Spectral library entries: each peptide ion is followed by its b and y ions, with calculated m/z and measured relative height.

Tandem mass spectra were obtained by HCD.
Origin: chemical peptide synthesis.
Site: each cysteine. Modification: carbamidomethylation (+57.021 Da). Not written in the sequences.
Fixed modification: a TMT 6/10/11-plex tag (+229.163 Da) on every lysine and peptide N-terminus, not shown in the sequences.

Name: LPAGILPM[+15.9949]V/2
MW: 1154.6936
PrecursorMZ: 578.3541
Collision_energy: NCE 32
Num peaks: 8
265.122 13 y2
343.254 21 b1
362.174 100 y3
475.258 5 y4
511.344 2 b3
568.366 14 b4
681.450 53 b5
794.534 72 b6

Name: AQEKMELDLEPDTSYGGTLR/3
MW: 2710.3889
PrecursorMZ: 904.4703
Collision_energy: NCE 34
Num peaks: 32
175.119 9 y1
301.207 6 b1
429.266 5 b2
446.272 1 y4
458.287 7 b4 2+
503.294 2 y5
523.807 5 b5 2+
533.762 2 y10 2+
558.308 6 b3
588.328 28 b6 2+
644.870 10 b7 2+
666.357 4 y6
702.384 100 b8 2+
753.389 6 y7
758.926 19 b9 2+
823.447 59 b10 2+
854.437 29 y8
871.974 2 b11 2+
929.487 12 b12 2+
969.464 6 y9
1023.527 2 b14 2+
1066.516 50 y10
1077.551 2 y17 2+
1133.569 2 b16 2+
1195.559 9 y11
1206.102 2 y19 2+
1269.146 7 b19 2+
1308.643 15 y12
1403.760 2 b8
1423.670 4 y13
1536.754 2 y14
1645.887 2 b10

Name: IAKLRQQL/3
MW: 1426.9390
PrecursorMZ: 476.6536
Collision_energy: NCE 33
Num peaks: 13
132.102 17 y1
260.160 5 y2
343.254 19 b1
386.278 83 b3 2+
388.219 3 y3
414.291 8 b2
442.820 100 b4 2+
507.835 10 y6 2+
520.871 47 b5 2+
543.353 75 y7 2+
584.900 19 b6 2+
648.929 5 b7 2+
657.404 5 y5

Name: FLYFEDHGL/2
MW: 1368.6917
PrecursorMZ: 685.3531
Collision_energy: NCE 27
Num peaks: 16
189.123 2 y2
326.182 34 y3
377.239 7 b1
441.209 19 y4
490.323 7 b2
570.252 5 y5
591.295 100 b7 2+
619.806 93 b8 2+
653.386 15 b3
717.320 3 y6
800.454 10 b4
880.384 3 y7
929.497 22 b5
993.468 3 y8
1044.524 71 b6
1181.583 2 b7

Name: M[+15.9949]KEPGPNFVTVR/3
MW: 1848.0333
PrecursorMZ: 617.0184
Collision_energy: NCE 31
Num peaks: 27
175.119 90 y1
274.187 6 y2
367.735 9 b2 2+
375.235 7 y3
377.206 6 b1
416.737 6 y7 2+
432.257 89 b3 2+
445.248 1 y8 2+
474.303 7 y4
480.783 6 b4 2+
493.775 17 y9 2+
509.294 18 b5 2+
557.820 1 b6 2+
614.842 21 b7 2+
621.372 8 y5
688.376 27 b8 2+
735.415 9 y6
736.925 48 y11 2+
737.910 27 b9 2+
788.434 23 b10 2+
832.468 21 y7
837.968 11 b11 2+
863.506 9 b3
889.489 13 y8
986.542 100 y9
1115.584 9 y10
1474.813 1 b9

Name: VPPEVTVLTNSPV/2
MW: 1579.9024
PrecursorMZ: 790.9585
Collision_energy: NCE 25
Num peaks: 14
215.139 100 y2
302.171 21 y3
329.239 27 b1
416.214 8 y4
517.262 5 y5
630.346 5 y6
652.387 4 b4
751.455 6 b5
951.571 24 b7
1064.655 27 b8
1165.703 15 b9
1252.678 5 y12
1279.746 14 b10
1366.778 41 b11

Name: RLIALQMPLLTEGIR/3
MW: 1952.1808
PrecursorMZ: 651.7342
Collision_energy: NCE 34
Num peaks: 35
175.119 11 y1
193.639 2 b1 2+
250.181 2 b2 2+
306.723 2 b3 2+
342.242 7 b4 2+
345.224 13 y3
386.271 2 b1
398.784 11 b5 2+
449.771 11 y8 2+
462.813 91 b6 2+
474.267 5 y4
515.292 1 y9 2+
528.333 28 b7 2+
575.315 18 y5
576.860 8 b8 2+
612.439 2 b3
633.402 14 b9 2+
671.382 1 y12 2+
683.477 7 b4
688.399 29 y6
689.944 4 b10 2+
740.468 2 b11 2+
796.561 15 b5
801.483 19 y7
804.989 2 b12 2+
833.500 3 b13 2+
890.042 2 b14 2+
898.536 100 y8
924.619 30 b6
1029.576 18 y9
1055.660 12 b7
1157.635 4 y10
1265.797 2 b9
1270.719 1 y11
1341.756 1 y12

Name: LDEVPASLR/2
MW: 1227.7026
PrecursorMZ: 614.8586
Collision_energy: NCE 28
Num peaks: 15
175.119 90 y1
288.203 6 y2
343.254 43 b1
375.235 3 y3
458.281 100 b2
543.325 40 y5
587.324 59 b3
642.393 55 y6
686.392 88 b4
771.436 58 y7
783.445 2 b5
854.482 20 b6
886.463 33 y8
941.514 22 b7
1054.598 19 b8

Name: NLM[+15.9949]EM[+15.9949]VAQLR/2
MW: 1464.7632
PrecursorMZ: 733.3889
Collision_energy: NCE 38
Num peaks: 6
175.119 88 y1
288.203 12 y2
344.213 100 b1
457.297 62 b2
487.299 25 y4
586.367 25 y5